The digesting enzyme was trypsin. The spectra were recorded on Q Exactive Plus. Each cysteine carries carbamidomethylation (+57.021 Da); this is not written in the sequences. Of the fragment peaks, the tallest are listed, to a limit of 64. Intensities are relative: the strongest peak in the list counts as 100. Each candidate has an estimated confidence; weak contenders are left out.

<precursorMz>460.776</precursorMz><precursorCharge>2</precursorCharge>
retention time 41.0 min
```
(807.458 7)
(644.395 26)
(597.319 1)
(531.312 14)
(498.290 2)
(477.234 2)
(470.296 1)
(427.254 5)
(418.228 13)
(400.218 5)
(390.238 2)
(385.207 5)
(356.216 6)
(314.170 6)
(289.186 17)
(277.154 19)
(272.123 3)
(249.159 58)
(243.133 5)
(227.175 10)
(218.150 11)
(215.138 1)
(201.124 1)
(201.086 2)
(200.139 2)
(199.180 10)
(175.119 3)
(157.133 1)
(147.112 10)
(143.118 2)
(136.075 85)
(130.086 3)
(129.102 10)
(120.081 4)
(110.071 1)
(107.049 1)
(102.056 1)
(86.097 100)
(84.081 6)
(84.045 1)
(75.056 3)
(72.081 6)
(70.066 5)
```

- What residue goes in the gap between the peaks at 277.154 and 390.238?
  The match is leucine or isoleucine (L/I): gap 113.084, residue mass 113.084.

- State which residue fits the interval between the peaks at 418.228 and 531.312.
  Subtraction gives 113.084, which matches the residue mass of leucine or isoleucine (L/I) (113.084).

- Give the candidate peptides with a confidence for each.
  LYLIEAAK [99%]

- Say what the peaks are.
  84.05 -> imm(E-H2O), 84.08 -> imm(K-NH3), 86.10 -> imm(L/I), 102.06 -> imm(E), 129.10 -> y1-H2O, 130.09 -> y1-NH3, 136.08 -> imm(Y), 147.11 -> y1, 199.18 -> int. LI-CO, 200.14 -> y2-H2O, 201.09 -> int. EA, 201.12 -> y2-NH3, 215.14 -> int. IE-CO, 218.15 -> y2, 227.18 -> int. LI, 243.13 -> int. IE, 249.16 -> a2, 272.12 -> int. EAA, 277.15 -> b2, 289.19 -> y3, 314.17 -> int. IEA, 356.22 -> int. LIE, 385.21 -> int. IEAA, 390.24 -> b3, 400.22 -> y4-H2O, 418.23 -> y4, 427.25 -> int. LIEA, 531.31 -> y5, 644.40 -> y6, 807.46 -> y7

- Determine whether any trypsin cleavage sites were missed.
  No.